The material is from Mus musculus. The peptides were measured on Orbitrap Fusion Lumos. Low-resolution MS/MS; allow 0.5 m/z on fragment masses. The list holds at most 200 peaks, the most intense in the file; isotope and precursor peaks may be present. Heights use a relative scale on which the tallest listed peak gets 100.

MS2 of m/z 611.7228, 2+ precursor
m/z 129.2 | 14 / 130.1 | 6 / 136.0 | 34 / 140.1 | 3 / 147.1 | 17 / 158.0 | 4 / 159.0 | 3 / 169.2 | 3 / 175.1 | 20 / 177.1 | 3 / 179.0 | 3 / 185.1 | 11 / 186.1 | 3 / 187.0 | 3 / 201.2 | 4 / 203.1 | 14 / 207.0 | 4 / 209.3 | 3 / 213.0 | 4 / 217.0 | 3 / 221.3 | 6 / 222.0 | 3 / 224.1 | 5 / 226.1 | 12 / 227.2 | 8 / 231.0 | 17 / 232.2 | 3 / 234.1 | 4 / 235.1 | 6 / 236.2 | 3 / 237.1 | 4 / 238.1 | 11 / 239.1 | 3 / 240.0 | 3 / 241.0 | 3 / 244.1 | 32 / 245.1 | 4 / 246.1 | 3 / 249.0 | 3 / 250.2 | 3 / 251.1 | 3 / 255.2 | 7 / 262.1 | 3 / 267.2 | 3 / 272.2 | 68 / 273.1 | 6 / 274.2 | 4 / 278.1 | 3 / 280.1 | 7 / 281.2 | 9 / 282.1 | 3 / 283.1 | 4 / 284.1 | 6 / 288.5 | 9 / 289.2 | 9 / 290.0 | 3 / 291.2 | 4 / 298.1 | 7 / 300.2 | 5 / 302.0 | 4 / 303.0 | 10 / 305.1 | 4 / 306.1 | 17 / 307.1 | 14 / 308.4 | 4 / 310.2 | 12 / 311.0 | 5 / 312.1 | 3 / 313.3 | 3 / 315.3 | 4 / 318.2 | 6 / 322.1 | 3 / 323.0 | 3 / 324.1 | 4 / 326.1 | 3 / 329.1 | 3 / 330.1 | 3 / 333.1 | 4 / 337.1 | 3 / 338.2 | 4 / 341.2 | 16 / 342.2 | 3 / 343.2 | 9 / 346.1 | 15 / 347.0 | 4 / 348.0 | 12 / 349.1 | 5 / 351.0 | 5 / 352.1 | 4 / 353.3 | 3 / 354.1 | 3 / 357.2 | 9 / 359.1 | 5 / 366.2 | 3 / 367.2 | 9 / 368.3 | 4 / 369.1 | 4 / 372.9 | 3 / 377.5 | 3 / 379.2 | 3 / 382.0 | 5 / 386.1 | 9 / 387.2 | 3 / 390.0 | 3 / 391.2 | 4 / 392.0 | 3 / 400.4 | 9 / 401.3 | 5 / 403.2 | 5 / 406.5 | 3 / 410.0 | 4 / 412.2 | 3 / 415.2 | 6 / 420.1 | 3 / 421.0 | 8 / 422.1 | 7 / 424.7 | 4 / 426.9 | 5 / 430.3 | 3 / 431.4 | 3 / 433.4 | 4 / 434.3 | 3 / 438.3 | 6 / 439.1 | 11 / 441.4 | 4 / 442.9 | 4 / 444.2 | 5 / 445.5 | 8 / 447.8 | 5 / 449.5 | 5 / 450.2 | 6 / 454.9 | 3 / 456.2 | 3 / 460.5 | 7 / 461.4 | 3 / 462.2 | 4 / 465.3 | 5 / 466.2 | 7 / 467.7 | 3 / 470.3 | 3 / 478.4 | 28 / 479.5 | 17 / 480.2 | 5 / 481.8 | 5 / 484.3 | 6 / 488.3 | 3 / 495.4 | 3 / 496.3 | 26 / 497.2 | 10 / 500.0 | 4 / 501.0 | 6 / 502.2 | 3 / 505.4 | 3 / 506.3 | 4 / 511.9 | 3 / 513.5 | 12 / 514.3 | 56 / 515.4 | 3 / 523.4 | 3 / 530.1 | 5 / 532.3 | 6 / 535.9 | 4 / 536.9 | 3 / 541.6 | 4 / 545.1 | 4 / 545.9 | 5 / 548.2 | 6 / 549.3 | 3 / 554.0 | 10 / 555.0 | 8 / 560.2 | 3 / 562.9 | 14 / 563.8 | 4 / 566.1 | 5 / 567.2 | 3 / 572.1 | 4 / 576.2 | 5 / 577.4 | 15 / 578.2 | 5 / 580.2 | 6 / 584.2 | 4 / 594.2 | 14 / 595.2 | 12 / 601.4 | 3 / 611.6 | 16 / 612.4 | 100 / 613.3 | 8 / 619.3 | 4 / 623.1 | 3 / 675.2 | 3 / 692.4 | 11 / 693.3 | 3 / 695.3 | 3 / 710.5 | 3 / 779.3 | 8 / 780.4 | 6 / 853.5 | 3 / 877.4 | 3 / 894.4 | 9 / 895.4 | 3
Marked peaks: 272.2 (y(2)); 478.4 (y(4)-H3PO4); 175.1 (y(1)); 231.0 (b(2)); 341.2 (y(3)-H3PO4); 577.4 (y(5)-H3PO4); 346.1 (b(3)); 562.9 (prec-H3PO4++); 203.1 (a(2)); 439.1 (y(3)); 692.4 (y(6)-H3PO4); 894.4 (y(8)-H3PO4); 779.3 (y(7)-H3PO4); 255.2 (y(2)-NH3); 548.2 (b(5)); 415.2 (b(4)-H2O); 318.2 (a(3)); 576.2 (y(4)); 578.2 (y(5)-H3PO4 iso1); 213.0 (b(2)-H2O); 693.3 (y(6)-H3PO4 iso1); 895.4 (y(8)-H3PO4 iso1); 549.3 (b(5) iso1); 877.4 (y(7))
Putative IDs:
#1 DDDSDVHS[Phospho]PR, probability 98%
Modifications: phosphorylation on S8 | Formula: C44H68N15O24P | Matched intensity: 21% | Bonds covered: 7 of 9 | Protein: Sorbin and SH3 domain-containing protein 1 (Sorbs1, Q62417) | Residues: 243-252 | Species: Mus musculus | Precursor neutral mass: 1221.431 Da